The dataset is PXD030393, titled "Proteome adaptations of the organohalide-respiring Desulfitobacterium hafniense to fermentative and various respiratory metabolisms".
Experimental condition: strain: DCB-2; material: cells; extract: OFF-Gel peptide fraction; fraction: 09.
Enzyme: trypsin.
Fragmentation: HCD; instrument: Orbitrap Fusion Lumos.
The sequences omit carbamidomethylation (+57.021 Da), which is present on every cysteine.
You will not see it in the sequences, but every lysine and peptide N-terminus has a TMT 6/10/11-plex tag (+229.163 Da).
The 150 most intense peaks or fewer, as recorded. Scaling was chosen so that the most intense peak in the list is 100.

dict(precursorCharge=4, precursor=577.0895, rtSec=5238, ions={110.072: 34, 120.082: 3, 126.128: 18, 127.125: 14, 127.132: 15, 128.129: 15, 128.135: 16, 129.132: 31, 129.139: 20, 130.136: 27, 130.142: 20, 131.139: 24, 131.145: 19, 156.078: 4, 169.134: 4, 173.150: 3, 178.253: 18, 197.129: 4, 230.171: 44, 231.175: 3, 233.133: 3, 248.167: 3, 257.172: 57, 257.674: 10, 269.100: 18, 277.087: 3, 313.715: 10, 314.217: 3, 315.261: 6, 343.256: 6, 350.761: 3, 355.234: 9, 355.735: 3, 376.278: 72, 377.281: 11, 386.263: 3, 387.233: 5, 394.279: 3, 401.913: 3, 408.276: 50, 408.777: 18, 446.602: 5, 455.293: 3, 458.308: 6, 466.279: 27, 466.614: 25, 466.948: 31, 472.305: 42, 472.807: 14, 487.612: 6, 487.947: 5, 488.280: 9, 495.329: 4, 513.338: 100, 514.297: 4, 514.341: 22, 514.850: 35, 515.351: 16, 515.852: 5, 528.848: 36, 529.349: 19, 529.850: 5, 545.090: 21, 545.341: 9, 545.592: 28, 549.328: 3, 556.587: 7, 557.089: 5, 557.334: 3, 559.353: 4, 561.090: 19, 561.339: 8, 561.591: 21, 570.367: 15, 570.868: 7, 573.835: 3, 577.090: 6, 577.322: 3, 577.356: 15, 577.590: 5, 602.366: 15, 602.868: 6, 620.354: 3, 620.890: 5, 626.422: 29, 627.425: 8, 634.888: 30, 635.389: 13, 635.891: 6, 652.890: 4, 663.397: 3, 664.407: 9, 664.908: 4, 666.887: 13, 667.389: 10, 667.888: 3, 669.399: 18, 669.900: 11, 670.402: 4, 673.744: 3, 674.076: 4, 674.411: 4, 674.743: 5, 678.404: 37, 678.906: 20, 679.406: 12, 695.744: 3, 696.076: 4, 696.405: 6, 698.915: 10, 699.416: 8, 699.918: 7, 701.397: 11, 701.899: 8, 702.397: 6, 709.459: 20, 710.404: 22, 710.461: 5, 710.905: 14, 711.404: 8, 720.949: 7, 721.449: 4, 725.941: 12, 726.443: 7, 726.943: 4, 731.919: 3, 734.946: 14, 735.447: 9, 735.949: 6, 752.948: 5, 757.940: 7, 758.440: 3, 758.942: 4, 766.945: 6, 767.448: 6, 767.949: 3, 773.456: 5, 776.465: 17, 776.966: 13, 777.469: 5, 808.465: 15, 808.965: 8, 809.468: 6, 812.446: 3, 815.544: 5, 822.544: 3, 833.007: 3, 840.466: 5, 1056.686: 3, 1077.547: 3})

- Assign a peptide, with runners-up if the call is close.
  IKDQIM[Oxidation]ESLM[Oxidation]IHK
Conf.: almost certain, 99%

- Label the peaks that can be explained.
  110.072 [H immonium]; 126.128 [reporter ion]; 127.125 [reporter ion]; 127.132 [reporter ion]; 128.129 [reporter ion]; 128.135 [reporter ion]; 129.132 [reporter ion]; 129.139 [reporter ion]; 130.136 [reporter ion]; 130.142 [reporter ion]; 131.139 [reporter ion]; 131.145 [reporter ion]; 230.171 [tag ion]; 231.175 [tag ion iso1]; 257.172 [y2^2]; 257.674 [y2^2 iso1]; 277.087 [int(M[Oxidation]E)]; 313.715 [y3^2]; 314.217 [y3^2 iso1]; 315.261 [a1]; 343.256 [b1]; 350.761 [b2^2]; 355.234 [y4-64^2]; 355.735 [y4-64^2 iso1]; 376.278 [y1]; 377.281 [y1 iso1]; 387.233 [y4^2]; 408.276 [b3^2]; 408.777 [b3^2 iso1]; 472.305 [b4^2]; 472.807 [b4^2 iso1]; 495.329 [y2-18]; 513.338 [y2]; 514.341 [y2 iso1]; 528.848 [b5^2]; 529.349 [b5^2 iso1]; 529.850 [b5^2 iso2]; 561.090 [precursor-64^4]; 561.339 [precursor-64^4 iso1]; 577.090 [precursor^4]; 602.366 [b6^2]; 602.868 [b6^2 iso1]; 626.422 [y3]; 627.425 [y3 iso1]; 666.887 [b7^2]; 667.389 [b7^2 iso1]; 667.888 [b7^2 iso2]; 701.397 [b8-18^2]; 701.899 [b8-18^2 iso1]; 702.397 [b8-18^2 iso2]; 709.459 [y4-64]; 710.404 [b8^2]; 710.461 [y4-64 iso1]; 710.905 [b8^2 iso1]; 711.404 [b8^2 iso2]; 757.940 [b9-18^2]; 758.440 [b9-18^2 iso1]; 758.942 [b9-18^2 iso2]; 766.945 [b9^2]; 767.448 [b9^2 iso1]; 767.949 [b9^2 iso2]; 773.456 [y4]; 815.544 [b3]; 822.544 [y5-64]; 840.466 [b10^2]; 1056.686 [b5]